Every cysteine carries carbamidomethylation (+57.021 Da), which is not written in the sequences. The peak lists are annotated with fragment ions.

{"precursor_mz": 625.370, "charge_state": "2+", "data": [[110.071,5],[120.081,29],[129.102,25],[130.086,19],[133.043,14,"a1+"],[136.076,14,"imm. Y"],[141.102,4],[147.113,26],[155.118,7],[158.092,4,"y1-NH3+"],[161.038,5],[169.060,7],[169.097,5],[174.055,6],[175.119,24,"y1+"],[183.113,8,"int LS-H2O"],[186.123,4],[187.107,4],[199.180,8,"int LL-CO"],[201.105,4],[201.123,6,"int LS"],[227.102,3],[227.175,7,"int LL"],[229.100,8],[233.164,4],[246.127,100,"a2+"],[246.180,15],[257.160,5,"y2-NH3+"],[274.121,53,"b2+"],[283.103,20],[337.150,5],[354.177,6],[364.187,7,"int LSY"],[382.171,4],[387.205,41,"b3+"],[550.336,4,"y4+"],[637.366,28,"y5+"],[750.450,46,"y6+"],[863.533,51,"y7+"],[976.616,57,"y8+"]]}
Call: CLLLLSYLVR - 99%
Molecular formula: C58H100N14O14S | Calculated mass: 1248.7264 Da | Matched intensity: 69% | Bond coverage: 6 of 9 | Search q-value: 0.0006 | Residues the ladder does not order: C1-L2, Y7-V9

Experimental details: Organisms in this study: Spodoptera frugiperda and Trichoplusia ni. Sample details: strain: Sf21; material: cells; extract: tryptic peptides, high pH reversed-phase prefractionated; method: MaxQuant Andromeda peak list, HCD FTMS. The digest was prepared with trypsin. Processing: isotope clusters collapsed and converted to charge 1; other peaks left as measured.